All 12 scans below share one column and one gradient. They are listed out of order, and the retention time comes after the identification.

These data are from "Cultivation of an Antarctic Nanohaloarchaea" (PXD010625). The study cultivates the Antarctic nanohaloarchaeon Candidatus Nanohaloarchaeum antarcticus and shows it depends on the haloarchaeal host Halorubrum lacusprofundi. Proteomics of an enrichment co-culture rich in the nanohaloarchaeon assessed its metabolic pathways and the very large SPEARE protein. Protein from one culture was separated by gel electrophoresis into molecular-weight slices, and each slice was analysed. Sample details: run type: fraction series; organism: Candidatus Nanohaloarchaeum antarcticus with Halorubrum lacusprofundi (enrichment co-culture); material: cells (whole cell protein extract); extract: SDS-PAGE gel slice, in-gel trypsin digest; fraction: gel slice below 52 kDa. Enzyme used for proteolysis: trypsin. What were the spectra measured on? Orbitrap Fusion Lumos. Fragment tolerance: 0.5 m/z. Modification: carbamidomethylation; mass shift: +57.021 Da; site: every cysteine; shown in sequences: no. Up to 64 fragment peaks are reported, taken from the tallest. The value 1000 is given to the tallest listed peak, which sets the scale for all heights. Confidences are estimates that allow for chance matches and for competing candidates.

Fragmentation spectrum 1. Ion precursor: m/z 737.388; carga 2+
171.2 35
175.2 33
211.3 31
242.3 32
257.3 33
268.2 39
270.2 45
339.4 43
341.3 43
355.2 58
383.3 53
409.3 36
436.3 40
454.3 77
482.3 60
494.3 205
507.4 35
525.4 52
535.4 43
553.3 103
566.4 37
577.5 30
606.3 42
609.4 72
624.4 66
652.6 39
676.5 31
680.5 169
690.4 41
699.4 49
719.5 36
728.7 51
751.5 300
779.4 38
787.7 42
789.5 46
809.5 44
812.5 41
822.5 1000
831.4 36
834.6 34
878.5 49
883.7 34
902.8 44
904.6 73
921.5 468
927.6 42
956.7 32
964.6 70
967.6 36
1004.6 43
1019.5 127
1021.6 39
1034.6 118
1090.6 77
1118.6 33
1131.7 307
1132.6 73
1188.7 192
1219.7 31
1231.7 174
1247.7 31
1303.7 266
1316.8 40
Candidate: AVDGPLVAAADGVYR
Match confidence: high, 99%
Also possible: none close
Peak identities:
m/z 822.5: y8
m/z 921.5: y9
m/z 1131.7: y11
m/z 751.5: y7
m/z 1303.7: y13
m/z 494.3: y4
m/z 1188.7: y12
m/z 680.5: y6
m/z 1019.5: b12-H2O
m/z 1034.6: y10
m/z 553.3: b6
m/z 1132.6: y11 M+1
m/z 904.6: y9-NH3
m/z 609.4: y5
m/z 624.4: a7
m/z 525.4: a6
m/z 535.4: b6-H2O
m/z 268.2: b3-H2O
m/z 566.4: y11^2+
m/z 171.2: b2
m/z 1118.6: b13-H2O
m/z 175.2: y1
RT (min): 33.5

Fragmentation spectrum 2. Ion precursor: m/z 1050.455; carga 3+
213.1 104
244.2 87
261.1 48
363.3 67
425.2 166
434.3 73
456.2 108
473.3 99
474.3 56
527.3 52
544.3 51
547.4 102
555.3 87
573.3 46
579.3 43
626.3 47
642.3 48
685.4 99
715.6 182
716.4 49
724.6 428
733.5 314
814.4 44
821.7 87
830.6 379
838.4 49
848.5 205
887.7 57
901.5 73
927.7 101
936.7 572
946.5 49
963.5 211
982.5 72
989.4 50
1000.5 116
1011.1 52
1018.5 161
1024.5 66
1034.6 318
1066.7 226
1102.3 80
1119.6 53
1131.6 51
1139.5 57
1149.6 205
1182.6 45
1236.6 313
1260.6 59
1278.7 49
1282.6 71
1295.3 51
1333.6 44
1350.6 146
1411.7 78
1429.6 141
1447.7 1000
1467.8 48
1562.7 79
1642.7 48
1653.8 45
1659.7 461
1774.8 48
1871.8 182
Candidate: GWETVSATDAPYPDPDPNSDADDGELASTR
Match confidence: high, 99%
Also possible: none close
Peak identities:
m/z 1447.7: y14
m/z 936.7: y18^2+
m/z 1659.7: y16
m/z 724.6: y14^2+
m/z 830.6: y16^2+
m/z 1034.6: y10
m/z 733.5: y7
m/z 1236.6: y12
m/z 1066.7: y20^2+
m/z 963.5: y9
m/z 1149.6: y11
m/z 848.5: y8
m/z 715.6: y7-H2O or y14-H2O^2+
m/z 1871.8: y18
m/z 1018.5: b10
m/z 1350.6: y13
m/z 1429.6: y14-H2O
m/z 1000.5: b10-H2O
m/z 456.2: b4-H2O
m/z 547.4: y5
m/z 927.7: y18-H2O^2+
m/z 244.2: b2
m/z 555.3: b5-H2O
m/z 1102.3: y21^2+
m/z 1562.7: y15
m/z 434.3: y4
m/z 363.3: y3
m/z 1260.6: b12-H2O
m/z 1131.6: y11-H2O
m/z 1278.7: b12
m/z 946.5: y9-NH3
m/z 1642.7: y16-NH3
m/z 642.3: b6-H2O
m/z 1774.8: y17
m/z 573.3: b5
m/z 814.4: b8-H2O
m/z 1333.6: y13-NH3
RT (min): 32.7

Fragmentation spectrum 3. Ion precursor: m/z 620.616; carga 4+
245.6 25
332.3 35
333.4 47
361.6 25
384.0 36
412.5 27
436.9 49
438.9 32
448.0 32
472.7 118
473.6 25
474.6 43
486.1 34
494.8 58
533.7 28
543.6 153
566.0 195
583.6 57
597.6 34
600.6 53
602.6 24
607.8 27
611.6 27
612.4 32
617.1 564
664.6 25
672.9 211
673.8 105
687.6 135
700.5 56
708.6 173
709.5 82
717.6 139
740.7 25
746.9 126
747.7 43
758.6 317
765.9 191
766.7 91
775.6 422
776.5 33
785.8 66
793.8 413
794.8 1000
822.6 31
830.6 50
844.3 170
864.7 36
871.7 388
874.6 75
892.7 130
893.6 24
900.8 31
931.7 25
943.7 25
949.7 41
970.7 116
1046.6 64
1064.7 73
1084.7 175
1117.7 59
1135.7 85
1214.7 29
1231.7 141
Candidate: ELIRAPLVGDALFNVIASKPSIR
Match confidence: high, 99%
Also possible: none close
Peak identities:
m/z 794.8: y15^2+
m/z 775.6: b7-H2O
m/z 793.8: b7
m/z 871.7: y8
m/z 758.6: y7
m/z 672.9: y12^2+
m/z 765.9: y14^2+
m/z 1084.7: y10
m/z 708.6: y13^2+
m/z 844.3: y16^2+
m/z 1231.7: y11
m/z 687.6: y6
m/z 892.7: b8
m/z 472.7: y13^3+ or y4
m/z 970.7: y9
m/z 1135.7: b11
m/z 874.6: b8-H2O
m/z 1064.7: b10
m/z 1046.6: b10-H2O
m/z 600.6: y5
m/z 949.7: b9
m/z 900.8: y17^2+
m/z 893.6: b8 M+1
RT (min): 39.4

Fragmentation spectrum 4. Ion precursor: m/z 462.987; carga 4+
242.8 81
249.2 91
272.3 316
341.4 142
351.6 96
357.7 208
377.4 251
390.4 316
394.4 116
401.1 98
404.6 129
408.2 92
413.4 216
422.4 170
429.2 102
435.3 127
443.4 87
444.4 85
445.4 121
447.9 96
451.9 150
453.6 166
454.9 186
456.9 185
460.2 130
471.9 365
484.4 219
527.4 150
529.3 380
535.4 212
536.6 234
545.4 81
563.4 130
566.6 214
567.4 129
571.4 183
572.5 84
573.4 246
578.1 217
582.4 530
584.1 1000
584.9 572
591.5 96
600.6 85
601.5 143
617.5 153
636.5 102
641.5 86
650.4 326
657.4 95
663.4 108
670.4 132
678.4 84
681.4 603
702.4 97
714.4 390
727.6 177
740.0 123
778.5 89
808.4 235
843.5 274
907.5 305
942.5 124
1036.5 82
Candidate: VFRYDPEVEGKQEPR
Match confidence: high, 99%
Also possible: none close
Peak identities:
m/z 584.1: y14^3+
m/z 681.4: b5
m/z 714.4: y6
m/z 529.3: y4
m/z 471.9: y8^2+
m/z 272.3: y2
m/z 907.5: b7
m/z 843.5: y7
m/z 536.6: y9^2+
m/z 422.4: y7^2+
m/z 341.4: b5^2+
m/z 942.5: y8
m/z 445.4: b7-H2O^2+
m/z 663.4: b5-H2O
m/z 401.1: y3
m/z 657.4: y5
m/z 778.5: b6
RT (min): 25.3

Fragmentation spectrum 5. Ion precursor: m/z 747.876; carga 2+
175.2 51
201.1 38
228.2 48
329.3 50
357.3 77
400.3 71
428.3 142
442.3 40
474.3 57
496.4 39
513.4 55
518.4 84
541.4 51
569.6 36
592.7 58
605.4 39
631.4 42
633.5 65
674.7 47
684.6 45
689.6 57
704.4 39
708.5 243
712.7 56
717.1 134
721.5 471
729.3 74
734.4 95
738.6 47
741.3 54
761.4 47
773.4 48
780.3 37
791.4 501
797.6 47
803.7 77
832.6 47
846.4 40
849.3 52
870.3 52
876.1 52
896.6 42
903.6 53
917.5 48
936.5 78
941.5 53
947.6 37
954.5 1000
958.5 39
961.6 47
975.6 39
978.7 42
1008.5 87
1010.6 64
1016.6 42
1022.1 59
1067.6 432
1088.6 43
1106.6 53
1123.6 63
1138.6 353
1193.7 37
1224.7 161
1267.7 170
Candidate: AGVEAIYGTDTIER
Match confidence: high, 99%
Also possible: none close
Peak identities:
m/z 954.5: y8
m/z 791.4: y7
m/z 1067.6: y9
m/z 1138.6: y10
m/z 1267.7: y11
m/z 428.3: b5
m/z 734.4: y6
m/z 518.4: y4
m/z 936.5: y8-H2O
m/z 357.3: b4
m/z 633.5: y5
m/z 513.4: a6
m/z 175.2: y1
m/z 541.4: b6
m/z 329.3: a4
m/z 773.4: y7-H2O
m/z 228.2: b3
m/z 761.4: b8
m/z 704.4: b7
RT (min): 30.1

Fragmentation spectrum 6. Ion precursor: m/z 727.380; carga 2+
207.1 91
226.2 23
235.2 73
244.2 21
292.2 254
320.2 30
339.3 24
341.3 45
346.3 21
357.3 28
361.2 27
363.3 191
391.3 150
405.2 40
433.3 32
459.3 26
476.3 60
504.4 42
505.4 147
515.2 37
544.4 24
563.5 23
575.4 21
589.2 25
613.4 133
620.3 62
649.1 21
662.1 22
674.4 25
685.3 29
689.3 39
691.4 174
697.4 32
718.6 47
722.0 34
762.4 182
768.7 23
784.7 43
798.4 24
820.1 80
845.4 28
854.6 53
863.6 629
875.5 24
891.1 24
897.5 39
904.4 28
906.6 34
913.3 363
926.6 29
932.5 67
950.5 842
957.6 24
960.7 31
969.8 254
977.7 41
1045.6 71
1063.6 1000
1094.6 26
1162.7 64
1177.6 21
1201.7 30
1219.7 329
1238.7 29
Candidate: AYGVLSTAADGSLTK
Match confidence: high, 99%
Also possible: none close
Peak identities:
m/z 1063.6: y11
m/z 950.5: y10
m/z 863.6: y9
m/z 1219.7: y13
m/z 292.2: b3
m/z 363.3: a4
m/z 762.4: y8
m/z 691.4: y7
m/z 391.3: b4
m/z 505.4: y5
m/z 207.1: a2
m/z 235.2: b2
m/z 1045.6: y11-H2O
m/z 1162.7: y12
m/z 620.3: y6
m/z 476.3: a5
m/z 504.4: b5
m/z 1201.7: y13-H2O
m/z 845.4: y9-H2O
m/z 361.2: y3
m/z 346.3: y7^2+
RT (min): 30.6

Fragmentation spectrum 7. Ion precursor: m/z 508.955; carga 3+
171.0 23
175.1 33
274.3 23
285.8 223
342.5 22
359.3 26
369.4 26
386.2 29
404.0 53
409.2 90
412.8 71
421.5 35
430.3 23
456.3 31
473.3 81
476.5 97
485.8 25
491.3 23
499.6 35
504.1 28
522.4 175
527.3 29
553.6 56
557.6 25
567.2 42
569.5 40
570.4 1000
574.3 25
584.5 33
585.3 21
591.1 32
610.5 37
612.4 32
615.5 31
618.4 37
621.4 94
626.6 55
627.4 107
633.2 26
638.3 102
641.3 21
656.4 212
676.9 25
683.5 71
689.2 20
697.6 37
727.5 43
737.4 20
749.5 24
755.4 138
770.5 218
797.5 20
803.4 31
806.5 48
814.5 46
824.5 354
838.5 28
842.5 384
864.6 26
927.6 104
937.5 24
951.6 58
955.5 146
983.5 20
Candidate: ETRPTAVSLPNALR
Match confidence: high, 99%
Also possible: none close
Peak identities:
m/z 570.4: y5
m/z 842.5: b8
m/z 824.5: b8-H2O
m/z 285.8: y5^2+
m/z 770.5: y7
m/z 656.4: b6
m/z 955.5: b9
m/z 755.4: b7
m/z 927.6: a9
m/z 638.3: b6-H2O
m/z 473.3: y4
m/z 683.5: y6
m/z 175.1: y1
m/z 937.5: b9-H2O
m/z 737.4: b7-H2O
RT (min): 29.8

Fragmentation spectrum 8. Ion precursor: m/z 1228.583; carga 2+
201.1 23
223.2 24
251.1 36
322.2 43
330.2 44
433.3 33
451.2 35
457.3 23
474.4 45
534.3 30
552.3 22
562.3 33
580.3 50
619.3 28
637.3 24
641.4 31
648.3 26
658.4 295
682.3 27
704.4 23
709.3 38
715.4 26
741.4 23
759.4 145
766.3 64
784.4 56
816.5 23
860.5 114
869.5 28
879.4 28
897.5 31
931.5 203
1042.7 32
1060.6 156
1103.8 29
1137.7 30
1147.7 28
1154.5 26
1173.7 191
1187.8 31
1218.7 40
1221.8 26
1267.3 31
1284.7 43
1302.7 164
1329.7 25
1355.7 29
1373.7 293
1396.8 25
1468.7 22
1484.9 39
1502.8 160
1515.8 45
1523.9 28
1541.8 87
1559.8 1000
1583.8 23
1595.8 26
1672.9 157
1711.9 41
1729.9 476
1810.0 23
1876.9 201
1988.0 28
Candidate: SYAEEFGIGEAELEATTPSPTTR
Match confidence: fairly high, 90%
Also possible: none close
Peak identities:
m/z 1559.8: y15
m/z 1729.9: y17
m/z 658.4: y6
m/z 1373.7: y13
m/z 931.5: y9
m/z 1876.9: y18
m/z 1173.7: y11
m/z 1302.7: y12
m/z 1502.8: y14
m/z 1672.9: y16
m/z 1060.6: y10
m/z 759.4: y7
m/z 860.5: y8
m/z 1541.8: y15-H2O
m/z 766.3: b7-H2O
m/z 784.4: b7
m/z 580.3: b5
m/z 474.4: y4
m/z 1284.7: y12-H2O
m/z 322.2: b3
m/z 1711.9: y17-H2O
m/z 1484.9: y14-H2O
m/z 709.3: b6-H2O
m/z 251.1: b2
m/z 451.2: b4
m/z 433.3: b4-H2O
m/z 562.3: b5-H2O
m/z 1042.7: y10-H2O
m/z 897.5: b8
m/z 641.4: y6-NH3
m/z 1103.8: y21^2+
m/z 1355.7: y13-H2O
m/z 869.5: a8
m/z 879.4: b8-H2O
m/z 1988.0: y19-H2O
m/z 1154.5: b11
m/z 1396.8: b13
m/z 223.2: a2
m/z 741.4: y7-H2O
m/z 457.3: y4-NH3
m/z 552.3: a5
RT (min): 35.7

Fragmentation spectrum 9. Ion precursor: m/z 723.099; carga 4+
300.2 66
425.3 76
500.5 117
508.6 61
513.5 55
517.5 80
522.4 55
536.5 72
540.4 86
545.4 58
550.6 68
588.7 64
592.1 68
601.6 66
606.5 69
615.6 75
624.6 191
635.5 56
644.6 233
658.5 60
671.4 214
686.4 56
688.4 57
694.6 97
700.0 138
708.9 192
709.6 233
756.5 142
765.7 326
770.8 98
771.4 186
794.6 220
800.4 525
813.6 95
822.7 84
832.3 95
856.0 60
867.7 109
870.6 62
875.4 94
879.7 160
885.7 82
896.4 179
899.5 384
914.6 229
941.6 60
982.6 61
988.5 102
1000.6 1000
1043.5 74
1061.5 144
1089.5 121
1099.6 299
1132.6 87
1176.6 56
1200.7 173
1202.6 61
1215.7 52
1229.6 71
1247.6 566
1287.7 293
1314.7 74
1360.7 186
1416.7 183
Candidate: ASTLDHMGTFADLLESTVTVEMDLHR
Match confidence: high, 99%
Also possible: none close
Peak identities:
m/z 1000.6: y8
m/z 1247.6: b12
m/z 800.4: y6
m/z 899.5: y7
m/z 765.7: y13^2+
m/z 1099.6: y9
m/z 1287.7: y11
m/z 644.6: y11^2+
m/z 914.6: b9
m/z 671.4: y5
m/z 708.9: y12^2+
m/z 624.6: b12^2+
m/z 1360.7: b13
m/z 1416.7: y12
m/z 1200.7: y10
m/z 879.7: y15^2+
m/z 1061.5: b10
m/z 756.5: b7 or y13-H2O^2+
m/z 988.5: y17^2+
m/z 1132.6: b11
m/z 540.4: y4
m/z 425.3: y3
m/z 1043.5: b10-H2O
m/z 1229.6: b12-H2O
m/z 550.6: y9^2+
m/z 870.6: y15-H2O^2+
m/z 982.6: y8-H2O
RT (min): 43.8

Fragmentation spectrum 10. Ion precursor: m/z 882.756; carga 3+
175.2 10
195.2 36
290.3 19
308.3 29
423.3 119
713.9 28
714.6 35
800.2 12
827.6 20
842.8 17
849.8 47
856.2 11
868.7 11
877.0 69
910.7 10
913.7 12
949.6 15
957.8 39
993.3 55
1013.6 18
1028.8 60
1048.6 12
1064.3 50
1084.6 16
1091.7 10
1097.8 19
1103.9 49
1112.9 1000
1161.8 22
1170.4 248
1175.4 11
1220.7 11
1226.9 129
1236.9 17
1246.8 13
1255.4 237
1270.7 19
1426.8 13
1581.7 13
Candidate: HGIDPAAASEVGDRVSAGEFSAAFER
Match confidence: high, 99%
Also possible: none close
Peak identities:
m/z 1112.9: y22^2+
m/z 1170.4: y23^2+
m/z 1255.4: y25^2+
m/z 1226.9: y24^2+
m/z 423.3: b4
m/z 877.0: p-H2O^3+
m/z 1028.8: y20^2+
m/z 993.3: y19^2+
m/z 1064.3: y21^2+
m/z 1103.9: y22-H2O^2+
m/z 849.8: y16^2+
m/z 957.8: y18^2+
m/z 195.2: b2
m/z 308.3: b3
m/z 713.9: y13^2+
m/z 1013.6: y9
m/z 1084.6: y10
m/z 1220.7: b13
m/z 175.2: y1
RT (min): 32.9

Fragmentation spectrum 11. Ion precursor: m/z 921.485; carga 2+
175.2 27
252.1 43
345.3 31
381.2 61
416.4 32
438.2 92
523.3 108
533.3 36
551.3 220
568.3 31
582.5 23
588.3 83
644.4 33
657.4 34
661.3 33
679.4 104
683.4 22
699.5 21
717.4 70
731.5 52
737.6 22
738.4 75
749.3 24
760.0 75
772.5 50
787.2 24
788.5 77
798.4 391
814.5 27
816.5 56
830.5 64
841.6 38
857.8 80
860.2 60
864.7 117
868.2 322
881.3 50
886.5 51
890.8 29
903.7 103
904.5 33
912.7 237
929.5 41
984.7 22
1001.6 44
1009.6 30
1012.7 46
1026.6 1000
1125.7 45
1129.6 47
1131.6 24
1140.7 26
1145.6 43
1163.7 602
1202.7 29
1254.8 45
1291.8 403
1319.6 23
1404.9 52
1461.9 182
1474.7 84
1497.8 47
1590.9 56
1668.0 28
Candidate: GGHEGIKHPVIEGGELGR
Match confidence: high, 99%
Also possible: none close
Peak identities:
m/z 1026.6: y10
m/z 1163.7: y11
m/z 1291.8: y12
m/z 798.4: b8-H2O
m/z 912.7: p-H2O^2+
m/z 551.3: b6
m/z 1461.9: y14
m/z 864.7: y16^2+
m/z 523.3: a6
m/z 679.4: b7
m/z 438.2: b5
m/z 588.3: y6
m/z 788.5: a8
m/z 717.4: y7
m/z 830.5: y8
m/z 381.2: b4
m/z 1590.9: y15
m/z 816.5: b8
m/z 1404.9: y13
m/z 731.5: y14^2+
m/z 1497.8: b15
m/z 1012.7: b10
m/z 1125.7: b11
m/z 1254.8: b12
m/z 1145.6: y11-H2O
m/z 252.1: b3
m/z 929.5: y9
m/z 533.3: b6-H2O
m/z 661.3: b7-H2O
m/z 345.3: y3
m/z 1009.6: y10-NH3
m/z 1668.0: b17
m/z 175.2: y1
m/z 582.5: y11^2+
RT (min): 24.4

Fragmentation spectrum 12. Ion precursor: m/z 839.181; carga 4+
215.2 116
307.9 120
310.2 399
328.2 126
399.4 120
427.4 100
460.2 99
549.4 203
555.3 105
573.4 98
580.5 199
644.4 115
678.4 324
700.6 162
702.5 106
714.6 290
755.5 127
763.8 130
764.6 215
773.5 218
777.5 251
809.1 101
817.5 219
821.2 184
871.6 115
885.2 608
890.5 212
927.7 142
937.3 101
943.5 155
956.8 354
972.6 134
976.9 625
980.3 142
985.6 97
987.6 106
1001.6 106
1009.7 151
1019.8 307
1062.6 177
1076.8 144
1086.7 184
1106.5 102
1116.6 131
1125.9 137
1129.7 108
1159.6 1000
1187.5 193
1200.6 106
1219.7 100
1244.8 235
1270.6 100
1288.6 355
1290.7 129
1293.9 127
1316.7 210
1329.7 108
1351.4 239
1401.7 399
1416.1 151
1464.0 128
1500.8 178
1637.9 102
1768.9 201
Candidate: LTLVPENVDDLWHLAHVLEPGDLVEGDTTR
Match confidence: high, 99%
Also possible: none close
Peak identities:
m/z 1159.6: y11
m/z 976.9: b17^2+ or y26^3+
m/z 310.2: b3-H2O
m/z 1401.7: y13
m/z 1288.6: y12
m/z 678.4: y6
m/z 777.5: y7
m/z 1351.4: y24^2+
m/z 1244.8: y22^2+
m/z 890.5: y8
m/z 549.4: y5
m/z 580.5: y11^2+
m/z 1187.5: y21^2+
m/z 1500.8: y14
m/z 1062.6: y10
m/z 1009.7: y27^3+
m/z 1416.1: y25^2+
m/z 927.7: b16^2+
m/z 980.3: y18^2+
m/z 328.2: b3
m/z 399.4: a4
m/z 215.2: b2
m/z 1329.7: b24-H2O^2+
m/z 1129.7: y20^2+
m/z 1637.9: y15
m/z 1270.6: y12-H2O
m/z 427.4: b4
RT (min): 42.9